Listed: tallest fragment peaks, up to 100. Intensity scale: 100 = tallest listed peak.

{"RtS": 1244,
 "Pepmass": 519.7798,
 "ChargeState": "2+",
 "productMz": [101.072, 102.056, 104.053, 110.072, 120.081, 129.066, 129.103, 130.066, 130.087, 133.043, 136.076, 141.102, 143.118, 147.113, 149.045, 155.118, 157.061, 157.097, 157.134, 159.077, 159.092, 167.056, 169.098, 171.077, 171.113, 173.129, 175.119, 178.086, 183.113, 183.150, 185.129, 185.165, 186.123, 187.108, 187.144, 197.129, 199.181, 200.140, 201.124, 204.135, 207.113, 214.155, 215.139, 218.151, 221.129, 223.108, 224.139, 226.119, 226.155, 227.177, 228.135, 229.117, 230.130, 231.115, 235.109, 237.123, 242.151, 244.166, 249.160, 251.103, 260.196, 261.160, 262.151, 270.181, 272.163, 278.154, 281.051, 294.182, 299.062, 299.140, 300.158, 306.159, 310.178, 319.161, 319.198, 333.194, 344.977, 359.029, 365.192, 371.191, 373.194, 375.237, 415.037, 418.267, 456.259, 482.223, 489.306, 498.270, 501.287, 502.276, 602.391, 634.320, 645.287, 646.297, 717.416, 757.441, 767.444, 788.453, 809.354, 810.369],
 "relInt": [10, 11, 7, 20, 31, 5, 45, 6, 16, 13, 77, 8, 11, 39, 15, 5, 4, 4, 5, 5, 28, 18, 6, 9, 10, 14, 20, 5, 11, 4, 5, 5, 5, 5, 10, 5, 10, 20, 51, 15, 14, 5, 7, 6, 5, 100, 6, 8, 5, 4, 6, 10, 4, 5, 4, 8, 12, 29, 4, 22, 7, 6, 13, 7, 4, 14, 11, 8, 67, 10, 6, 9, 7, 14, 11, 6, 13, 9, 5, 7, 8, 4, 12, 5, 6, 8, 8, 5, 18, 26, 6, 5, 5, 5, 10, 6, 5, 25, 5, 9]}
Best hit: SYADIAVTAK - high
Chemical formula: C46H75N11O16 | Calculated monoisotopic mass: 1037.5393 Da | Precursor error: +5.5 ppm | Protein: 24-methylenesterol C-methyltransferase 3 (SMT3, Q94JS4) | Position in protein: 260-269 | Protein's organism: Arabidopsis thaliana | Observed mass: 1037.545 Da | Residues the ladder does not order: S1-Y2
Interpreted peaks: {"147.113": "y1", "218.151": "y2", "319.198": "y3", "418.267": "y4", "489.306": "y5", "602.391": "y6", "717.416": "y7", "788.453": "y8", "251.103": "b2", "129.103": "y1-H2O", "130.087": "y1-NH3", "200.140": "y2-H2O", "201.124": "y2-NH3", "223.108": "a2", "272.163": "AVT internal", "300.158": "ADI internal", "371.191": "ADIA internal", "136.076": "immonium Y"}

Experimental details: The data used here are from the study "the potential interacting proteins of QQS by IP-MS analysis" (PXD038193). Taxon: Arabidopsis thaliana. Experimental condition: material: anthers; time: flower stage 12-15; genotype: wild type; extract: anti-FLAG immunoprecipitation. The protease here was trypsin. Spectra from LTQ, fragmentation method HCD.